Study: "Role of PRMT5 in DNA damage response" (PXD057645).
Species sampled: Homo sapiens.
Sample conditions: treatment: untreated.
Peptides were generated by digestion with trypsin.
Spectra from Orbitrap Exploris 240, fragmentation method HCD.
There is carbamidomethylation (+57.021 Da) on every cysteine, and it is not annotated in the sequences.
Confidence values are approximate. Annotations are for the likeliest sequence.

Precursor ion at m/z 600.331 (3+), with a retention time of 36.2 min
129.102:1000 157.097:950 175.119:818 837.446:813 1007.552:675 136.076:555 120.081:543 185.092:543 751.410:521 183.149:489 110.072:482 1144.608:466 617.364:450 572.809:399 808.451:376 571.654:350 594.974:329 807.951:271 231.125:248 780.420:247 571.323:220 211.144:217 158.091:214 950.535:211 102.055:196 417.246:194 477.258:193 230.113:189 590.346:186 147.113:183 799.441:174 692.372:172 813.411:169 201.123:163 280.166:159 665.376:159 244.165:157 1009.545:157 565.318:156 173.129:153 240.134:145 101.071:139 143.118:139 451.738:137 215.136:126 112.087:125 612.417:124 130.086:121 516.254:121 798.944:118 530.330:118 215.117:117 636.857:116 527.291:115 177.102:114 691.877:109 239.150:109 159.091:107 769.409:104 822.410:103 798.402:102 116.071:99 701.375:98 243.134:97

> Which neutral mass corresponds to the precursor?
Neutral mass: 1797.971 Da; formula: (m/z − 1.00728) × 3.

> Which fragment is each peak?
y1 = 175.12, y3 = 417.25, y4 = 530.33, y5 = 617.36, y6 = 780.42, y7 = 837.45, y8 = 950.54, y9 = 1007.55, y10 = 1144.61, y10^2 = 572.81, y11^2 = 636.86, y13^2 = 751.41, y14^2 = 807.95, y15^3 = 571.32, b2 = 185.09, b13^2 = 691.88, y1-17 = 158.09, y12-17^2 = 692.37, y14-18^2 = 798.94, y14-17^2 = 799.44, b3-18 = 280.17, a2 = 157.10, internal SL-28 = 173.13, internal PL-28 = 183.15, internal SL = 201.12, internal PL = 211.14, internal TQ = 230.11, internal LE = 243.13, imm(Q) = 101.07, imm(E) = 102.06, imm(H) = 110.07, imm(R-17) = 112.09, imm(Y) = 136.08, y15^3 M+1 = 571.65, y14^2 M+1 = 808.45

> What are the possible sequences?
SPLTQKHGLGYSLLER
Posterior probability: 99%
Competing matches: none found